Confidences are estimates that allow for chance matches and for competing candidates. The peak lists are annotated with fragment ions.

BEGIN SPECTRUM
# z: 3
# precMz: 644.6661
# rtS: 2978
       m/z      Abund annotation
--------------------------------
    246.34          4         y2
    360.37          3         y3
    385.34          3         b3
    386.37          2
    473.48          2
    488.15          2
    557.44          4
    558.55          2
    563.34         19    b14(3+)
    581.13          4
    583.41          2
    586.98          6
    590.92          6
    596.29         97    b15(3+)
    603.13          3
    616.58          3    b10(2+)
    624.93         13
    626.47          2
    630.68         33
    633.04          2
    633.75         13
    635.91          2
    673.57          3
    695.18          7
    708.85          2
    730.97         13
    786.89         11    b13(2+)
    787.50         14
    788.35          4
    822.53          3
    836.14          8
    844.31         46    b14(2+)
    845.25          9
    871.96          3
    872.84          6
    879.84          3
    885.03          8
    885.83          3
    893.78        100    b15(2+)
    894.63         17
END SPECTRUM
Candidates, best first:
- LRDWHHEVSAR[+0.9840]ALNVQ	strong
PTMs: citrullination on R11
Calculated mass: 1930.9762 Da
Matched intensity: 58%
Cleavages seen: 5 of 15
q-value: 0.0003

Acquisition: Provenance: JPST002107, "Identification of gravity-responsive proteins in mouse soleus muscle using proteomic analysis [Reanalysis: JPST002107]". In terms of species, the sample is from Mus musculus. Conditions of this sample: strain: C57BL/6J; material: soleus muscle; treatment: hypergravity. For digestion, trypsin was used. Note that the instrument was LTQ Orbitrap Elite. Expect fragment mass errors of up to 0.5 m/z.